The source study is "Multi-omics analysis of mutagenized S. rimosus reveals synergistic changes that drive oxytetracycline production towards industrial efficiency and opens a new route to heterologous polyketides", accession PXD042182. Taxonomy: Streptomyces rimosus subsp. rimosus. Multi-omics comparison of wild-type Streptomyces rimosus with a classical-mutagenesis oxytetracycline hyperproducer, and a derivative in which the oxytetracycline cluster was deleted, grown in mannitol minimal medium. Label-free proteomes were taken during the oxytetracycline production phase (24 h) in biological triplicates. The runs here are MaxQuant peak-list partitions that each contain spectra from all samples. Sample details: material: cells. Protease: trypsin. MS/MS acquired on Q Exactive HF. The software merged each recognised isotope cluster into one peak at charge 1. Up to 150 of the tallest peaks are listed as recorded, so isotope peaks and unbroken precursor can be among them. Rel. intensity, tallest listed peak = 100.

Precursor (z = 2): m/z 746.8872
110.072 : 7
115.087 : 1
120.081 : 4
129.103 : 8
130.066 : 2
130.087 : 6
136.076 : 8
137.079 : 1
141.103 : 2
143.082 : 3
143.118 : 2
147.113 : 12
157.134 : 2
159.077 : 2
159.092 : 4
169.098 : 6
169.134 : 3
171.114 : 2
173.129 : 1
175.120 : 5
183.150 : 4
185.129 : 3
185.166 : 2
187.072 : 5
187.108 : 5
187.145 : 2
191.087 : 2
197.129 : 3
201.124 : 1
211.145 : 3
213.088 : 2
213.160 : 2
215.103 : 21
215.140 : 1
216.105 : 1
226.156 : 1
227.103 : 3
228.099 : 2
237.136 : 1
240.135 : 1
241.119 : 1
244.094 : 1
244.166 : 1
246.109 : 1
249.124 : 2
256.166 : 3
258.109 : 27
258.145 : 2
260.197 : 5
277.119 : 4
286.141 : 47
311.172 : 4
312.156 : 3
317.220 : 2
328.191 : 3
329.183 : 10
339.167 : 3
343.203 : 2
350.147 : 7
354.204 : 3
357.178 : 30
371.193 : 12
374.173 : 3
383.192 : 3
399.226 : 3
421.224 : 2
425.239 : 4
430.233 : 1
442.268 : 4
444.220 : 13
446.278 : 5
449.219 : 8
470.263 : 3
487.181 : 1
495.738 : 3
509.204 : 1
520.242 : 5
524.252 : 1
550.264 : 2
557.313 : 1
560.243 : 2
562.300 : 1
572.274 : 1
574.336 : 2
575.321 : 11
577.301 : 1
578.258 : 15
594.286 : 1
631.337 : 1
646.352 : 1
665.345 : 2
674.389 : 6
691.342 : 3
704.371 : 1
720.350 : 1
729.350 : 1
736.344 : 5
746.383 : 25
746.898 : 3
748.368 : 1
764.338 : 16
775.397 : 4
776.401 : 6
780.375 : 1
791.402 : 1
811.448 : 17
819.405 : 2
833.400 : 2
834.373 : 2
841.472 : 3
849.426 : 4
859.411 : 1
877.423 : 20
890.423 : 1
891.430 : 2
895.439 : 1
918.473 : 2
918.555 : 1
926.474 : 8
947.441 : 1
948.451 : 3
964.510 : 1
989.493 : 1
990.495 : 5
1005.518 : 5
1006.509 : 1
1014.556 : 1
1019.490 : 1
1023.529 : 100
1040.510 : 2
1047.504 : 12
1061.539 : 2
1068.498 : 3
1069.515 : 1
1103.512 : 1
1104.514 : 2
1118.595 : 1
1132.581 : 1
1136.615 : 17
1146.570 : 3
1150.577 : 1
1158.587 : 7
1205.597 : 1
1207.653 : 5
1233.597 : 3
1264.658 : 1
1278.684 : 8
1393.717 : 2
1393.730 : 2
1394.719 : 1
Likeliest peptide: VDAALPDHVEWLK
Reliability: very likely, 90%
Modifications: none | Chemical formula: C69H105N17O20 | Share of listed intensity explained: 64% | Protein match: YciI-like protein (SRIMR7_06095, A0ABY3YWJ1) | Taxon: Streptomyces rimosus | Observed mass: 1491.760 Da | Residues the ladder does not order: none
Peaks accounted for:
y1	147.113
y2	260.197
y3	446.278
y4	575.321
y5	674.389
y6	811.448
y7	926.474
y8	1023.529
y9	1136.615
y10	1207.653
y11	1278.684
y12	1393.717
b2	215.103
b3	286.141
b4	357.178
b5	470.263
b8	819.405
b9	918.473
b11	1233.597
y1-H2O	129.103
y1-NH3	130.087
y4-H2O	557.313
y8-H2O	1005.518
y8-NH3	1006.509
y9-H2O	1118.595
y11-NH3^2+	631.337
b4-H2O	339.167
a2	187.108
a3	258.145
a4	329.183
a5	442.268
a8	791.402
a11	1205.597
prec^2+	746.898
int(AA-CO)	115.087
int(AA)	143.082
int(AL-CO)	157.134
int(DA-CO)	159.077
int(LP-CO)	183.150
int(AL)	185.129
int(DA)	187.072
int(LP)	211.145
int(PD)	213.088
int(HV)	237.136
int(AAL)	256.166
int(DAA)	258.109
int(PDH)	350.147
int(DAAL)	371.193
int(PDHV)	449.219
int(PDHVE)	578.258
int(PDHVEW)	764.338
imm(H)	110.072
imm(W)	159.092
b2 13C	216.105
y12 13C	1394.719